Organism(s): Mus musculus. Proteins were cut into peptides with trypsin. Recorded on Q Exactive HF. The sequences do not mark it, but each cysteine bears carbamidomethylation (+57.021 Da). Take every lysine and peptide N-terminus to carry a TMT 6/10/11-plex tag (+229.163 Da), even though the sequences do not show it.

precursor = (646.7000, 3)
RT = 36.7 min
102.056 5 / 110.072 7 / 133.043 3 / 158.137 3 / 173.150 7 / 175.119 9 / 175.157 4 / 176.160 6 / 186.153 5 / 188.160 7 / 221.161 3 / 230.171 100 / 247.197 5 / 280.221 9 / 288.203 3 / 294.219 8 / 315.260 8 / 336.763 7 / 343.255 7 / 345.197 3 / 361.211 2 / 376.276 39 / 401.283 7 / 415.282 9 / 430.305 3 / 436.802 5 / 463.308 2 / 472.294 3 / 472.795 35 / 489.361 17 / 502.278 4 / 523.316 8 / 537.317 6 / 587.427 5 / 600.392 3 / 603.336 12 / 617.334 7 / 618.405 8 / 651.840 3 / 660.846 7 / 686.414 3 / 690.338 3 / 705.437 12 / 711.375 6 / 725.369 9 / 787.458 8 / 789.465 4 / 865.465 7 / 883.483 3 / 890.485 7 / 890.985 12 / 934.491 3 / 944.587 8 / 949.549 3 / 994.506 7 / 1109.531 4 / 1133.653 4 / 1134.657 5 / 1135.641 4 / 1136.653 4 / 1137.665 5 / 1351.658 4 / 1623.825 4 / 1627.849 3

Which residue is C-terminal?
Lysine, written K.

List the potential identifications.
KLEDECSELK
Probability correct: 0.99
Close rivals: -

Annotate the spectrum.
- 230.171: cleaved tag
- 376.276: y1+
- 472.795: b4++
- 489.361: y2+
- 705.437: y4+
- 415.282: b3++
- 725.369: b8++
- 944.587: b4+
- 618.405: y3+
- 294.219: b1++
- 994.506: y6+
- 660.846: b7++
- 617.334: b6++
- 865.465: y5+
- 537.317: b5++
- 587.427: b1+
- 102.056: imm E
- 1351.658: y9+
- 1109.531: y7+
- 600.392: y3-H2O+
- 651.840: b7-H2O++
- 133.043: imm C(cam)

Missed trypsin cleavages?
1 missed: after K1.